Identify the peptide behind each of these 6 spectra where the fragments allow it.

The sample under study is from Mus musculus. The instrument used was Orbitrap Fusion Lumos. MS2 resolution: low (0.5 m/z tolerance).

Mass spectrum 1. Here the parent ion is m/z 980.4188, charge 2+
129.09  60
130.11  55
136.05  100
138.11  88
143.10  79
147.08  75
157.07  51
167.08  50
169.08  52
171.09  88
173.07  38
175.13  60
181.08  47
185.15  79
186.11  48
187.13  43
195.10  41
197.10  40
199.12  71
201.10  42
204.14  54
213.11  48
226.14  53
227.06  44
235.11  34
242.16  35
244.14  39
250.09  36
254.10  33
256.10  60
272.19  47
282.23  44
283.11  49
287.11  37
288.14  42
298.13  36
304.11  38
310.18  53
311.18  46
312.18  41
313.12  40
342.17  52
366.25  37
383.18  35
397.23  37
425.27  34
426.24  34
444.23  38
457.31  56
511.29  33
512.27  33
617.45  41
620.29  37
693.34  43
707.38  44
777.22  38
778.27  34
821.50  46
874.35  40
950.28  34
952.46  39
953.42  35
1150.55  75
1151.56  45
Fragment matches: nothing assigned
Proposed sequence: not identified

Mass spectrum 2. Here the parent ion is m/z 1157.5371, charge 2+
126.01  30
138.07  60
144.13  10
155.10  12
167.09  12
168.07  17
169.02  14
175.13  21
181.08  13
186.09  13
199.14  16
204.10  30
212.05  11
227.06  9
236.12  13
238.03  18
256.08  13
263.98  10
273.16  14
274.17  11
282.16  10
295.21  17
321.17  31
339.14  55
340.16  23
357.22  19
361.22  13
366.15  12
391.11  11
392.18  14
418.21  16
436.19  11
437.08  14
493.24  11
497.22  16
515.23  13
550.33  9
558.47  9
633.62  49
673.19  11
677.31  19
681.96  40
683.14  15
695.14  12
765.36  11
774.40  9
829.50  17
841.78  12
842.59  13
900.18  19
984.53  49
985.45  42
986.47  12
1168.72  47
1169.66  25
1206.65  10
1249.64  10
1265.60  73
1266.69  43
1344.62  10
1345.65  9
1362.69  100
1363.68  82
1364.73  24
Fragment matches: nothing assigned
Proposed sequence: no confident match

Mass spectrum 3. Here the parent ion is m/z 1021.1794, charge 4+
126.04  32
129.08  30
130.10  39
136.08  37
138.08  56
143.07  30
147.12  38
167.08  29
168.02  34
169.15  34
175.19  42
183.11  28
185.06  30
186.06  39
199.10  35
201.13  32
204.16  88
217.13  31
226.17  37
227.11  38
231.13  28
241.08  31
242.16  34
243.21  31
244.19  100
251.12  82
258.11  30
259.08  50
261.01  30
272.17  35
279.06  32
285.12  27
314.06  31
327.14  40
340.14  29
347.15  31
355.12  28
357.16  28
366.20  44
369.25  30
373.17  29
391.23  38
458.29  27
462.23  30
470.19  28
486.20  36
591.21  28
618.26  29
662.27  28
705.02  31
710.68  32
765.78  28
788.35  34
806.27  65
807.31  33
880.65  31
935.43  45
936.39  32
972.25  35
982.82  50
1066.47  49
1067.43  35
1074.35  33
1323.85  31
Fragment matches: nothing assigned
Proposed sequence: no peptide assigned

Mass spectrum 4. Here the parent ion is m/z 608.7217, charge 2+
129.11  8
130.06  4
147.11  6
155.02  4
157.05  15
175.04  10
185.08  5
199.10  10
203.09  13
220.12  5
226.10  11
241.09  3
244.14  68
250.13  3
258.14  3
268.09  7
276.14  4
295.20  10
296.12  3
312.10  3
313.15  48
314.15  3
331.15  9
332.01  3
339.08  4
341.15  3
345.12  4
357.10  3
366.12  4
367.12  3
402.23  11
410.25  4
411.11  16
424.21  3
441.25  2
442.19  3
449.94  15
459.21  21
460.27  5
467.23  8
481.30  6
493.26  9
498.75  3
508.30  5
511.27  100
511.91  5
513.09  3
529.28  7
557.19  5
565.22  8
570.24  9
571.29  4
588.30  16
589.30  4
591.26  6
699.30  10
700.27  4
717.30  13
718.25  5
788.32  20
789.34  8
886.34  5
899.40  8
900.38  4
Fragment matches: 147.11 y1, 276.14 y2, 557.19 y5, 886.34 y8, 203.09 b2, 331.15 b3, 129.11 y1-H2O, 258.14 y2-H2O, 345.12 y3-H3PO4, 459.21 y5-H3PO4, 588.30 y6-H3PO4, 788.32 y8-H3PO4, 185.08 b2-H2O, 313.15 b3-H2O, 699.30 b7-H2O, 175.04 a2, 402.23 b4 or y4-H3PO4, 717.30 b7 or y7-H3PO4, 460.27 y5-H3PO4 M+1, 589.30 y6-H3PO4 M+1, 789.34 y8-H3PO4 M+1
Proposed sequence: SDQAEEGGS(ph)EK (99%)
Bonds covered: 5 of 10; From protein: Neurofilament medium polypeptide (Nefm, P08553); Species: Mus musculus

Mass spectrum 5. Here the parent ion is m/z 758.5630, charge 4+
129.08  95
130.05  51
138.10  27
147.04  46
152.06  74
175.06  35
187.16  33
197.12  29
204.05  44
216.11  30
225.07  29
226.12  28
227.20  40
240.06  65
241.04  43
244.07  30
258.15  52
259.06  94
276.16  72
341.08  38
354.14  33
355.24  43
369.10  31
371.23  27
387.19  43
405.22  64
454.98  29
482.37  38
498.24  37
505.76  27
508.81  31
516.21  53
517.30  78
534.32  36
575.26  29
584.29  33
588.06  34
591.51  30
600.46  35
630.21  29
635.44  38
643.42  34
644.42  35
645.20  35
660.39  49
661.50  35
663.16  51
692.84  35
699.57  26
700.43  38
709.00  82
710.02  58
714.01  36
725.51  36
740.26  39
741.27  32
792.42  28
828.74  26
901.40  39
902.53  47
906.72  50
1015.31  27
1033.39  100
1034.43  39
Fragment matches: 147.04 y1, 276.16 y2, 405.22 y3, 534.32 y4, 663.16 y5, 792.42 y6, 258.15 b2, 387.19 b3, 516.21 b4, 644.42 b5, 901.40 b15++, 129.08 y1-H2O, 1033.39 y9-H3PO4, 498.24 b4-H2O, 1034.43 y9-H3PO4 M+1
Proposed sequence: EKEEKESDDKPEIEDVGS(ph)DEEEEEK (85%); alternatively EKEEKES(ph)DDKPEIEDVGSDEEEEEK (15%)
The peaks do not settle the modification site.
Bonds covered: 11 of 24; From protein: Heat shock protein HSP 90-alpha (Hsp90aa1, P07901); Species: Mus musculus

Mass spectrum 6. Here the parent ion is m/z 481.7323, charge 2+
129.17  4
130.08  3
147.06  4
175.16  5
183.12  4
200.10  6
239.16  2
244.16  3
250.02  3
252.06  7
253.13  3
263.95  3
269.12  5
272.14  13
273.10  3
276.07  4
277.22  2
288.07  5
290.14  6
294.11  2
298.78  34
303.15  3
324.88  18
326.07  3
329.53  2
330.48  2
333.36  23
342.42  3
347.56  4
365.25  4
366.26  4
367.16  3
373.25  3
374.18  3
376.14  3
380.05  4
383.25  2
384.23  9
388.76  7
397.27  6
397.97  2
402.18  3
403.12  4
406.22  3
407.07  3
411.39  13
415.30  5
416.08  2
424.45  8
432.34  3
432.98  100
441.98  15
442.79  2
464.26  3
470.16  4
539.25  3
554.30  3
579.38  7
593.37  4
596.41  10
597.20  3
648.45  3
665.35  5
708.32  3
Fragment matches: 175.16 y1, 272.14 y2, 596.41 y5, 298.78 y5++, 200.10 b2, 464.26 b4, 411.39 y3-NH3, 665.35 y6-H3PO4, 333.36 y6-H3PO4++, 183.12 b2-NH3, 269.12 b3-H3PO4, 593.37 b6-H3PO4, 432.98 precursor-H3PO4++
Proposed sequence: AQS(ph)PARPR (99%)
Bonds covered: 5 of 7; From protein: Microtubule cross-linking factor 3 (Mtcl3, Q6NZL0); Species: Mus musculus